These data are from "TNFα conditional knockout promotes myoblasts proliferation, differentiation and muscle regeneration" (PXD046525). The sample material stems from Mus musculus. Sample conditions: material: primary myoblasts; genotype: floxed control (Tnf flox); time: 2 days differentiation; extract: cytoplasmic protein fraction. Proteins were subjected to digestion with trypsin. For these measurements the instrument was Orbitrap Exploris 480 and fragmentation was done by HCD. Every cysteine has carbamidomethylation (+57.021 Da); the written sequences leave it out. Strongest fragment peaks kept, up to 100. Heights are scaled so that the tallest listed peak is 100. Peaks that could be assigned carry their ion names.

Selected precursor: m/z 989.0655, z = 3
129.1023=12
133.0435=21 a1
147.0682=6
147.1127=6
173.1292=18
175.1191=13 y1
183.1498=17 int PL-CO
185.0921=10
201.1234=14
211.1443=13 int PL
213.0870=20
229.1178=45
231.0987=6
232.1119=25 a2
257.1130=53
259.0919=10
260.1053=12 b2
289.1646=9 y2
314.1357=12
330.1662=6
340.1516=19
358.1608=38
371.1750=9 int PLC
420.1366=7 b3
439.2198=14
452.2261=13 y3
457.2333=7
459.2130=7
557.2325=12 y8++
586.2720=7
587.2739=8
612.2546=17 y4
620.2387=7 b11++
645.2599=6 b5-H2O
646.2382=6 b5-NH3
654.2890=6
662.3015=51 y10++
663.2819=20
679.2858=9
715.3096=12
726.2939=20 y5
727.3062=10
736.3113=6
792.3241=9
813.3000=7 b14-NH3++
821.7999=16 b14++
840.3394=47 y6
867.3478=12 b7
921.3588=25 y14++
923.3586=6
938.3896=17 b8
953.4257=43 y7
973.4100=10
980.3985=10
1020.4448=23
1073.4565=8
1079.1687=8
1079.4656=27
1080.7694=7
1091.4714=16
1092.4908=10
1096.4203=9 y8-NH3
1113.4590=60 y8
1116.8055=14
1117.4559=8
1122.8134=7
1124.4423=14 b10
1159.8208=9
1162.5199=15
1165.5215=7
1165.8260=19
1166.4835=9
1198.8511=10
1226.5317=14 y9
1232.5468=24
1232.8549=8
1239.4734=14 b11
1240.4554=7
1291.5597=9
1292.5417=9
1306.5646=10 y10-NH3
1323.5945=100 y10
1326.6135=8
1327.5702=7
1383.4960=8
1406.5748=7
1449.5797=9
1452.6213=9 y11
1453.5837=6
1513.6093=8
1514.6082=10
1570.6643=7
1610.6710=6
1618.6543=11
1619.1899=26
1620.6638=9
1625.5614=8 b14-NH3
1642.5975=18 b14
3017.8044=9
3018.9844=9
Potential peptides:
#1 CVCKDGFAGEDCNEPLCLNNCYNR [very high]
Modifications: only the fixed ones; Formula: C118H181N37O43S5; Explained intensity: 46%; Protein match: Tenascin (Tnc, Q80YX1); Location: 268-291; Organism: Mus musculus; Neutral mass: 2964.175 Da; Stretches of unproven order: C1-V2, K4-F7, G9-E10, C12-N13